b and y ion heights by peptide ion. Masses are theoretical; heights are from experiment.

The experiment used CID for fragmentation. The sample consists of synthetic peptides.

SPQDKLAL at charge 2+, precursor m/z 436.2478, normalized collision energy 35
132.102 21 y1
185.092 23 b2
203.139 26 y2
278.640 1 b5^2
280.176 1 y5^2
313.151 6 b3
316.223 3 y3
335.182 51 b6^2
344.205 55 y6^2
370.701 46 b7^2
392.732 99 y7^2
428.178 36 b4
444.318 5 y4
556.273 12 b5
559.345 39 y5
669.357 47 b6
687.404 41 y6
740.394 100 b7
784.456 1 y7

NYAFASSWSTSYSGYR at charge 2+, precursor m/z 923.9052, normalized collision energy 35
278.114 11 b2
338.182 2 y2
349.151 30 b3
395.204 19 y3
482.236 43 y4
496.219 11 b4
553.749 1 y9^2
567.256 21 b5
597.265 1 y10^2
640.781 1 y11^2
645.299 46 y5
654.288 15 b6
676.299 3 y12^2
732.331 53 y6
741.320 12 b7
749.833 9 y13^2
785.352 21 y14^2
833.379 50 y7
866.884 9 y15^2
920.411 3 y8
927.400 3 b8
1014.432 19 b9
1106.490 79 y9
1115.479 11 b10
1193.522 59 y10
1202.511 11 b11
1280.554 100 y11
1351.591 80 y12
1365.575 10 b12
1452.607 16 b13
1498.660 50 y13
1509.628 4 b14
1569.697 24 y14
1672.691 8 b15
1732.760 1 y15

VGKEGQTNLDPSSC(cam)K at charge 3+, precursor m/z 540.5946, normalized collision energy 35
157.097 1 b2
197.591 1 y3^2
236.132 1 b5^2
241.107 1 y4^2
285.192 3 b3
289.634 36 y5^2
300.161 1 b6^2
307.143 3 y2
347.147 5 y6^2
350.685 1 b7^2
394.175 3 y3
403.689 2 y7^2
407.706 5 b8^2
414.235 3 b4
464.248 11 b9^2
471.256 2 b5
481.208 7 y4
511.235 6 y9^2
521.762 80 b10^2
570.288 1 b11^2
575.264 1 y10^2
578.260 100 y5
599.315 7 b6
603.775 2 y11^2
657.320 2 b13^2
668.296 3 y12^2
693.287 39 y6
700.362 4 b7
732.343 6 y13^2
737.336 3 b14^2
760.854 16 y14^2
806.371 12 y7
814.405 4 b8
920.414 3 y8
927.489 2 b9
1021.462 1 y9
1042.516 10 b10
1149.521 1 y10
1335.584 1 y12

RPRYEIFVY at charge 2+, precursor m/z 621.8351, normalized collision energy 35
182.081 5 y1
254.161 9 b2
281.150 6 y2
287.166 1 b4^2
351.688 27 b5^2
408.230 14 b6^2
410.262 27 b3
428.218 3 y3
481.764 69 b7^2
495.258 1 y7^2
531.298 100 b8^2
541.302 21 y4
543.785 1 y8^2
573.326 3 b4
670.345 1 y5
702.368 3 b5
815.452 4 b6
833.408 1 y6
962.521 5 b7
989.509 11 y7
1061.589 2 b8
1086.562 10 y8

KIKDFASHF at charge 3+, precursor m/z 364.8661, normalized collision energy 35
121.597 1 b2^2
166.086 46 y1
185.644 1 b3^2
195.592 1 y3^2
231.111 3 y4^2
242.186 6 b2
243.158 8 b4^2
303.145 8 y2
304.645 32 y5^2
316.692 8 b5^2
352.211 3 b6^2
370.281 1 b3
390.177 27 y3
395.727 1 b7^2
426.206 9 y7^2
461.214 28 y4
464.256 43 b8^2
482.748 100 y8^2
485.308 2 b4
608.283 16 y5
632.377 1 b5
703.414 1 b6
723.310 7 y6
790.446 1 b7

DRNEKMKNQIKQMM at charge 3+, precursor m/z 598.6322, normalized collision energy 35
258.114 1 b4^2
269.130 1 y4^2
272.135 4 b2
281.099 23 y2
322.162 1 b5^2
325.672 1 y5^2
386.178 5 b3
387.682 17 b6^2
409.157 8 y3
446.723 2 y7^2
451.729 57 b7^2
508.751 9 b8^2
510.770 40 y8^2
515.221 30 b4
537.252 51 y4
572.780 23 b9^2
629.322 100 b10^2
640.338 8 y10^2
643.316 30 b5
650.336 18 y5
693.370 76 b11^2
704.859 3 y11^2
757.399 71 b12^2
761.881 14 y12^2
774.356 26 b6
778.395 9 y6
822.919 48 b13^2
892.438 25 y7
902.451 12 b7
1016.494 3 b8
1020.533 4 y8
1144.553 2 b9
1151.573 1 y9
1257.637 2 b10

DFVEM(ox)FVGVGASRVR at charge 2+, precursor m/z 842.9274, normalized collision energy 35
263.103 1 b2
274.187 1 y2
362.171 1 b3
372.727 1 y7^2
401.238 1 y8^2
430.288 1 y3
450.772 1 y9^2
491.214 1 b4
517.320 1 y4
524.307 3 y10^2
588.358 2 y5
597.824 12 y11^2
638.249 1 b5
645.379 5 y6
662.346 1 y12^2
706.337 1 b13^2
711.880 1 y13^2
744.448 4 y7
755.872 1 b14^2
785.317 100 b6
785.414 100 y14^2
801.469 17 y8
884.386 4 b7
900.537 2 y9
941.407 1 b8
1040.476 1 b9
1047.606 1 y10
1097.497 1 b10
1168.534 1 b11
1194.641 1 y11
1255.566 1 b12
1323.684 1 y12
1411.667 1 b13
1422.752 1 y13
1510.736 4 b14

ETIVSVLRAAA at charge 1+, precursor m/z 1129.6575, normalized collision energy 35
388.230 1 y4
443.250 1 b4
501.314 5 y5
530.282 3 b5
600.383 5 y6
629.350 2 b6
687.415 5 y7
742.435 4 b7
786.483 8 y8
898.536 70 b8
899.567 13 y9
969.573 24 b9
1000.615 100 y10
1040.610 59 b10